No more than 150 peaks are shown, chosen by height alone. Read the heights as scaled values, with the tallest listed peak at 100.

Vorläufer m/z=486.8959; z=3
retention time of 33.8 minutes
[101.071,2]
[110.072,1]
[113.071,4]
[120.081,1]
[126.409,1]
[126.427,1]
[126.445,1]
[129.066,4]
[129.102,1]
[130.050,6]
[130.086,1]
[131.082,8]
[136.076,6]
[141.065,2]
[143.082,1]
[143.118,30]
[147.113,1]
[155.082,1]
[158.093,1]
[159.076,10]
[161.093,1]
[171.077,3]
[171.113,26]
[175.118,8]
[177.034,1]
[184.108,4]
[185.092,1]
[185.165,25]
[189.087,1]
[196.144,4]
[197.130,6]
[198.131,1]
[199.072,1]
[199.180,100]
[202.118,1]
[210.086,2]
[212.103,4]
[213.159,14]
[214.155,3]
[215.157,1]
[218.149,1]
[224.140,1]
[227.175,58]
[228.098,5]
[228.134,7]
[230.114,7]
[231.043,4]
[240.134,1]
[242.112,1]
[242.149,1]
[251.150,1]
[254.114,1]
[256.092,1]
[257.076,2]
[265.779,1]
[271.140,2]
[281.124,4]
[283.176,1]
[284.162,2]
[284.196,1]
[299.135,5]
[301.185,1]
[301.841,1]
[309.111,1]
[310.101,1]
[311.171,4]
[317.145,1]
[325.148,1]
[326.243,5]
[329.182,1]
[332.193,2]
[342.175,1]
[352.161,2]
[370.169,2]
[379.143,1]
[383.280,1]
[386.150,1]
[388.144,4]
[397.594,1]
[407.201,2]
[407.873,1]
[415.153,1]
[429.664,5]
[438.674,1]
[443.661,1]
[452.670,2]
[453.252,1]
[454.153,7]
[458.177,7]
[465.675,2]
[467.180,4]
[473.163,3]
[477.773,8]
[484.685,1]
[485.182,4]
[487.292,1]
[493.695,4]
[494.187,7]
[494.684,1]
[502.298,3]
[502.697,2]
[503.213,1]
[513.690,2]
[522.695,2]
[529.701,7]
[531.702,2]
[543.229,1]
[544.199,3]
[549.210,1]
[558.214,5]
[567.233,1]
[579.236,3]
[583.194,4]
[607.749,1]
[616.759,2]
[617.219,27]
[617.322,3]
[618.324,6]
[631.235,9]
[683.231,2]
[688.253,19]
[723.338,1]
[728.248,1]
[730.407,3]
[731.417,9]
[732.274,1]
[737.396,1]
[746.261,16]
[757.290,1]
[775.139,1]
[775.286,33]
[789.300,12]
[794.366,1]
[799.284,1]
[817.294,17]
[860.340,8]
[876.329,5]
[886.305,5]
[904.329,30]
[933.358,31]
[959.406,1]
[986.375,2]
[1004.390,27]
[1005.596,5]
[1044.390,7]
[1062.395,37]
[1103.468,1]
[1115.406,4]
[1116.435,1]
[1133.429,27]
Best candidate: ILVAGTSAYC(+305.07)R
Assignment confidence: 0.90
Runners-up: none close
Modified residues: glutathionylation on C10; Elemental formula: C60H99N17O21S2; Mass error: +1.1 ppm; Protein: Serine hydroxymethyltransferase (SMACR_03713, A0A8S9A4H1); Location: 269-279; Order taken from the database: G5-T6
Peak labels: internal AG-CO at 101.071; internal AG at 129.066; internal GT-CO at 131.082; immonium Y at 136.076; internal GT-H2O at 141.065; internal VA-CO at 143.118; y1-NH3 at 158.093; internal GT at 159.076; internal TS-CO at 161.093; internal TS-H2O at 171.077; internal VA at 171.113; y1 at 175.118; internal LV-CO at 185.165; internal TS at 189.087; a2 at 199.180; internal AGT-H2O at 212.103; internal LV at 213.159; b2 at 227.175; internal VAG at 228.134; internal AGT at 230.114; internal LVA at 284.196; internal AGTS at 317.145; b3 at 326.243; internal VAGT at 329.182; y5-H2O++ at 443.661; y5++ at 452.670; y6-H2O++ at 494.187; y6-H2O++ isotope at 494.684; y7-H2O++ at 522.695; y7++ at 531.702; y8-H2O++ at 558.214; y2 at 583.194; y9-H2O++ at 607.749; y9++ at 616.759; y3-H2O at 728.248; y3 at 746.261; y4-H2O at 799.284; y4 at 817.294; y5-H2O at 886.305; y5 at 904.329; y7-H2O at 1044.390; y7 at 1062.395; y8 at 1133.429

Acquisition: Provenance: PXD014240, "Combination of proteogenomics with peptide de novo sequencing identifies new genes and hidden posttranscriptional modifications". The sample is from Sordaria macrospora. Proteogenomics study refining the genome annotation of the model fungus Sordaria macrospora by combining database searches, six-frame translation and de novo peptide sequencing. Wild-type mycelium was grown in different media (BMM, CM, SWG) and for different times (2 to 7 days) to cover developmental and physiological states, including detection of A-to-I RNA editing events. Sample conditions: strain: R19027 (wild type); genotype: wild type; genome: PRJNA391581; material: mycelium; time: 7 days; medium: BMM liquid medium; method: trypsin digestion, pH 8. Cleaved with trypsin.